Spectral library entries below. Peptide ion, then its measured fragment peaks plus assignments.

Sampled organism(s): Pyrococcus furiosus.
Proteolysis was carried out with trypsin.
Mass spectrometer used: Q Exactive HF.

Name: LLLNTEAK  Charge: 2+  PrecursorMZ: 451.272
[
120.0811(5.4)
129.1026(33.3) <y1-H2O>
130.0866(7.3) <y1-NH3>
132.3883(3.6)
133.9822(4.1)
147.1126(10.0) <y1>
171.1127(10.1)
175.1189(16.9)
198.0898(4.7)
199.1806(100.0) <a2>
204.1344(4.6)
206.6778(70.3)
216.0992(5.5) <NT internal>
218.1500(25.7) <y2>
224.6641(4.5)
227.1750(23.8) <b2>
228.1345(9.2) <LN internal>
329.1813(20.0) <y3-H2O>
347.1898(6.7) <y3>
357.3489(4.3)
360.2318(4.8)
406.2055(5.5)
416.1786(4.5) <NTEA internal>
416.8970(5.0)
448.2419(7.9) <y4>
562.2838(22.4) <y5>
646.3966(4.8)
675.3663(51.1) <y6>
788.4535(6.0) <y7>
]
Probability correct: 99%